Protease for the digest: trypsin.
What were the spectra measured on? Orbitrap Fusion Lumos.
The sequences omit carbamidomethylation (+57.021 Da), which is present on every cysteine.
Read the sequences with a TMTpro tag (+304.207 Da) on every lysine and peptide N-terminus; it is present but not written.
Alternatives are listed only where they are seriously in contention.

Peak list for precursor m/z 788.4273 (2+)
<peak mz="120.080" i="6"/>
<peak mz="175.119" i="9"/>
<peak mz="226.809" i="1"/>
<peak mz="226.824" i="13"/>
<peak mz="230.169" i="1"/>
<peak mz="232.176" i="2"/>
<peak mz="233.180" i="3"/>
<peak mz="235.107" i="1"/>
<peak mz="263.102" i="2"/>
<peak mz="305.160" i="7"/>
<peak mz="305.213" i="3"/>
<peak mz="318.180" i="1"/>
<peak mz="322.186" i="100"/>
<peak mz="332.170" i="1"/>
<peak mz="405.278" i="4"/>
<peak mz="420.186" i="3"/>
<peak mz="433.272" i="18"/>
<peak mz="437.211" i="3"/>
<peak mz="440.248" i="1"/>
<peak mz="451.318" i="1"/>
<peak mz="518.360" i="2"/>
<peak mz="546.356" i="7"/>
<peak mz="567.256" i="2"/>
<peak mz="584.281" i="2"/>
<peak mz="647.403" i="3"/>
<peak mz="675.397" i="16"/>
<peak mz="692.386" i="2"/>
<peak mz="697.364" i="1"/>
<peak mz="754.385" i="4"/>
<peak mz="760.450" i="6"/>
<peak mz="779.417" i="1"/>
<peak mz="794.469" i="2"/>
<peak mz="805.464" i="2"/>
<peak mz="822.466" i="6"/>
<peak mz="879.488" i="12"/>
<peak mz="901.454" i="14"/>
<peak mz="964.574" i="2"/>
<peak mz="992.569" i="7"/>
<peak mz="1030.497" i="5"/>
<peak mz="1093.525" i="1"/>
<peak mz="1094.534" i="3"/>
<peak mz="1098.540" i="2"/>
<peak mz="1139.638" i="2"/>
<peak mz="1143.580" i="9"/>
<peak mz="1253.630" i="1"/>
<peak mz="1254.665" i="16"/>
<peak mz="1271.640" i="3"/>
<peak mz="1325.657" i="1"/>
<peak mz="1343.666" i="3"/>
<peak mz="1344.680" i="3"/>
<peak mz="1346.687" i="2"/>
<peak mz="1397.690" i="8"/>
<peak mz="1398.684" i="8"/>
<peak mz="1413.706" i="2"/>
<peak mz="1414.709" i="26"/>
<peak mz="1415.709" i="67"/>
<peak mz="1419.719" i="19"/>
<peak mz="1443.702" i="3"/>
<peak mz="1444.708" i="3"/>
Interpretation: QLEFGLFDFR
Confidence: 99%
Modifications: only the fixed ones
Monoisotopic mass: 1574.8418 Da
Precursor mass error: -1.1 ppm
Share of listed intensity explained: 59%
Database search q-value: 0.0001
Precursor neutral mass: 1574.840 Da
Identified fragments: {"175.119": "y1", "322.186": "y2", "437.211": "y3", "584.281": "y4", "697.364": "y5", "754.385": "y6", "901.454": "y7", "1030.497": "y8", "1143.580": "y9", "433.272": "b1", "546.356": "b2", "675.397": "b3", "822.466": "b4", "879.488": "b5", "992.569": "b6", "1139.638": "b7", "1254.665": "b8", "305.160": "y2-NH3", "420.186": "y3-NH3", "567.256": "y4-NH3", "405.278": "a1", "518.360": "a2", "647.403": "a3", "794.469": "a4", "964.574": "a6", "779.417": "p-H2O(2+)", "235.107": "int. FD-CO", "263.102": "int. FD", "318.180": "int. FGL", "120.080": "immonium F", "305.213": "tag ion"}